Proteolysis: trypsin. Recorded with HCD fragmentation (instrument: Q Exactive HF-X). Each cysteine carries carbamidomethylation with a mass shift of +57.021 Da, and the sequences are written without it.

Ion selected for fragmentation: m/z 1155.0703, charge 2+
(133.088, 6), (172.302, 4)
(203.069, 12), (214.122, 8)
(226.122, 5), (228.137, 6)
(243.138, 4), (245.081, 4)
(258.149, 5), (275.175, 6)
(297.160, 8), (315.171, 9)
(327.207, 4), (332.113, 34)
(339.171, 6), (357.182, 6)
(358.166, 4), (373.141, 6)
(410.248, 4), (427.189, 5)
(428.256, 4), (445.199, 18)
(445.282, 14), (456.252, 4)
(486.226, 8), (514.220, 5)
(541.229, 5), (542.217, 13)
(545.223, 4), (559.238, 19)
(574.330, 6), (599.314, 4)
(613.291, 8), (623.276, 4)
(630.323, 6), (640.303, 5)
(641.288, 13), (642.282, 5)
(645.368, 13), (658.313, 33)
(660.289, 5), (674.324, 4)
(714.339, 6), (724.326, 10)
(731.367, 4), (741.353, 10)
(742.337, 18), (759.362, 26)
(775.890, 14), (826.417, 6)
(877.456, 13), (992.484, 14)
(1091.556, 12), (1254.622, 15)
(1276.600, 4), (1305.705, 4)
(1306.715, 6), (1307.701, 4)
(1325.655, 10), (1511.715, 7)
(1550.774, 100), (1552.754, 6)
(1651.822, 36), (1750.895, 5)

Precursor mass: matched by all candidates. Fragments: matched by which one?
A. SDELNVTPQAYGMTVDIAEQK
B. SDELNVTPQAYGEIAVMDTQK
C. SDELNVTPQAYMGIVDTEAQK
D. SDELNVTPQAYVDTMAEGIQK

The answer is D. Matched b and y ions: 15 for A, 15 for B, 15 for C and 20 for D.

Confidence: secure
Fragment matches: y14 (1550.774); y15 (1651.822); b3 (332.113); b6 (658.313); b7 (759.362); b5 (559.238); b7-17 (742.337); b4 (445.199); y11 (1254.622); y9 (992.484); y4 (445.282); y14^2 (775.890); b6-17 (641.288); y8 (877.456); b5-17 (542.217); y6 (645.368); b2 (203.069); y10 (1091.556); b7-18 (741.353); y12 (1325.655); internal-NVT (315.171); internal-NV (214.122); internal-PQA (297.160); y2 (275.175); y5 (574.330); internal-ELN (357.182); y15^2 (826.417); internal-LN (228.137); internal-ELN-18 (339.171); y16 (1750.895); internal-PQ (226.122); y2-17 (258.149); b6-18 (640.303); b4-18 (427.189); b5-18 (541.229); internal-DEL (358.166); internal-PQAYVD (674.324); internal-LNV (327.207); internal-EL (243.138); a7 (731.367); y4-17 (428.256); internal-ELNV (456.252); internal-DE (245.081)